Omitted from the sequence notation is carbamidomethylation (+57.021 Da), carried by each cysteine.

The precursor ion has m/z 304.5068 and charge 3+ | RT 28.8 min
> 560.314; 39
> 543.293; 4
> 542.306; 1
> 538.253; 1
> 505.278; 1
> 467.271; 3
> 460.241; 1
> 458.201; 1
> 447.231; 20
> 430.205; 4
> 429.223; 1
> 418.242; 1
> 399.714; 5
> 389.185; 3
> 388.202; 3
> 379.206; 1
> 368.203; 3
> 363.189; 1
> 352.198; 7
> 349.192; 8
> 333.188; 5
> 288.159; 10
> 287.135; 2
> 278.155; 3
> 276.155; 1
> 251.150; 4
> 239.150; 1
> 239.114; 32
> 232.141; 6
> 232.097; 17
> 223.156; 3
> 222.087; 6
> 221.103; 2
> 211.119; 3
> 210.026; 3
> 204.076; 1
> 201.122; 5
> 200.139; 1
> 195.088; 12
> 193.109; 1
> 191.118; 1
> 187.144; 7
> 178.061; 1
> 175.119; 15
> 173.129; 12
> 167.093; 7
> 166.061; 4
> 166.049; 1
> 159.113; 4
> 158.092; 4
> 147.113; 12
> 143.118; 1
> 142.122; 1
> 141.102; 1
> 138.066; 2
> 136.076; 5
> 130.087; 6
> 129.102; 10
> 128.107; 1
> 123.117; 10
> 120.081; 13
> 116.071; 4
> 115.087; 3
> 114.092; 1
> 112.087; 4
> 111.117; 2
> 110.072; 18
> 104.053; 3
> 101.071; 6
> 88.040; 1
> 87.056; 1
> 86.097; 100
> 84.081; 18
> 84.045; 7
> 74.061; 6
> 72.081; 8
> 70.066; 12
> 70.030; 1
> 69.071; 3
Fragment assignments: 86.097: immonium L/I | 560.314: y5 | 239.114: internal TH | 447.231: y4 | 110.072: immonium H | 175.119: y1 | 349.192: y6^2 | 187.144: a2 | 352.198: b3 | 74.061: immonium T | 232.141: y2 | 399.714: y7^2 | 333.188: y3 | 543.293: y5-NH3 | 430.205: y4-NH3 | 251.150: internal HI | 112.087: immonium R-NH3 | 158.092: y1-NH3 | 211.119: internal TH-CO | 223.156: internal HI-CO | 221.103: internal TH-H2O | 542.306: y5-H2O | 87.056: immonium N | 429.223: y4-H2O
Matches:
#1 LTHINTGR | 0.99
Molecular formula: C38H66N14O12 | Monoisotopic mass: 910.4985 Da | Precursor mass error: +0.1 ppm | Intensity explained: 55% | Protein's organism: Mus musculus | Neutral mass: 910.499 Da

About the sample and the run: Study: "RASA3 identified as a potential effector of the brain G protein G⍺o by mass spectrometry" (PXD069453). The analysed material came from Mus musculus. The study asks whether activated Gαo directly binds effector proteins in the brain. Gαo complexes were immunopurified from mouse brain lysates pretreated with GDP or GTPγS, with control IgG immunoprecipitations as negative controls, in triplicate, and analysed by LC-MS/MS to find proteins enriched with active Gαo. Recorded for this sample: material: whole brain lysate immunoprecipitate; treatment: anti-Gαo IP, GDP; dose: 100 µM nucleotide; extract: gel plug in-gel tryptic digest. Proteolytic enzyme: trypsin. These spectra were measured on Q Exactive Plus.